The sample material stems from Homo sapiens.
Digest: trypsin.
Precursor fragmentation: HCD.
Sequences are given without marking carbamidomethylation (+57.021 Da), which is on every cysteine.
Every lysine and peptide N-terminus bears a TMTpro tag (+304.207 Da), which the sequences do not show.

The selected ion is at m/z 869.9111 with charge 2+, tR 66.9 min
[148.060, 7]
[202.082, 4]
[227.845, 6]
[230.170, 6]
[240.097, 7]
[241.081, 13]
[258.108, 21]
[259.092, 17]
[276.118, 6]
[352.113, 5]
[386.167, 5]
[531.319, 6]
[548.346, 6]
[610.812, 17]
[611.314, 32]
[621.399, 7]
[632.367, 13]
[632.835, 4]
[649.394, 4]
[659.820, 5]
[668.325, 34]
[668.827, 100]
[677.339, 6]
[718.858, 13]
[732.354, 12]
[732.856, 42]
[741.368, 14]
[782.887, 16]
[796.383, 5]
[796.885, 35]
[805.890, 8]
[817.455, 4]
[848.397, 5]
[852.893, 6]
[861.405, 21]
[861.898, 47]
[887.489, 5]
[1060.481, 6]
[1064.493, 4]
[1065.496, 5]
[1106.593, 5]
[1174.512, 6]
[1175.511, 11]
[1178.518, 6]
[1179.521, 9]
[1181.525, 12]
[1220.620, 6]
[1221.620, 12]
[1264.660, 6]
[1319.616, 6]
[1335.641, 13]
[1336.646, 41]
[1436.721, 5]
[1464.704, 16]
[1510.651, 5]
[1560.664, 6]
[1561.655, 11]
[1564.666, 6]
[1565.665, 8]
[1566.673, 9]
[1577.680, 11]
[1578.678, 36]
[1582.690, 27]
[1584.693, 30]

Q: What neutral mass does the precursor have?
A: It comes to 1737.808 Da, via (m/z − 1.00728) × 2.

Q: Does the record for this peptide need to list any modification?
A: Modifications to report: none.

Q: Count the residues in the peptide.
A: 13 residues.

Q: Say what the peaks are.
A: 148.06 (y1), 276.12 (y2), 548.35 (b2), 649.39 (b3), 1220.62 (b9), 610.81 (b9^2), 1335.64 (b10), 668.33 (b10^2), 732.35 (b11^2), 796.38 (b12^2), 258.11 (y2-H2O), 259.09 (y2-NH3), 386.17 (y3-H2O), 531.32 (b2-NH3), 632.37 (b3-NH3), 887.49 (b6-NH3), 621.40 (a3), 861.41 (precursor-NH3^2)

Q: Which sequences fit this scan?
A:
1. SRTPSASNDDQQE | 99%

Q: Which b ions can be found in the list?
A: b2, b3, b9, b10, b11 and b12.

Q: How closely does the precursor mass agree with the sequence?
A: Calc. m/z 869.9118, error -0.8 ppm.

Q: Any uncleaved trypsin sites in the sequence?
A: The enzyme failed to cut after R2, giving a count of 1.

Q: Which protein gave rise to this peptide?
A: Small glutamine-rich tetratricopeptide repeat-containing protein alpha (SGTA, O43765), residues 301 to 313.